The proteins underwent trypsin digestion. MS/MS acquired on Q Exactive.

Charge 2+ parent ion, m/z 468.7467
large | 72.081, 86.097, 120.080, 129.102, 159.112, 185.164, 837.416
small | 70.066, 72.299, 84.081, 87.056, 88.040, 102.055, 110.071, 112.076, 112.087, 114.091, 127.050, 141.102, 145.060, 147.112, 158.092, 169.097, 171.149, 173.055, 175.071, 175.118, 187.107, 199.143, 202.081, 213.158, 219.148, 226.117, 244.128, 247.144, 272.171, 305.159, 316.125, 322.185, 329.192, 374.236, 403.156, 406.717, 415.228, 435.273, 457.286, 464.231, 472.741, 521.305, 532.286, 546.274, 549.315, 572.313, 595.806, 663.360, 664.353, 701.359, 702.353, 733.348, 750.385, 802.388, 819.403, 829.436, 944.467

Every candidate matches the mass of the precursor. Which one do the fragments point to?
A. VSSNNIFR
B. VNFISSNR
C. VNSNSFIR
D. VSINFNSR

It's A: VSSNNIFR.

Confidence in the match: 0.99
Fragment assignments: 72.08 -> imm V, 86.10 -> imm L/I, 87.06 -> imm N, 112.09 -> imm R-NH3, 120.08 -> imm F, 158.09 -> y1-NH3, 159.11 -> a2, 169.10 -> b2-H2O, 175.07 -> int SS, 175.12 -> y1, 187.11 -> b2, 202.08 -> int SN, 305.16 -> y2-NH3, 316.13 -> int SNN, 322.19 -> y2, 403.16 -> int SSNN, 435.27 -> y3, 532.29 -> y4-NH3, 549.32 -> y4, 663.36 -> y5, 750.39 -> y6, 819.40 -> y7-H2O, 837.42 -> y7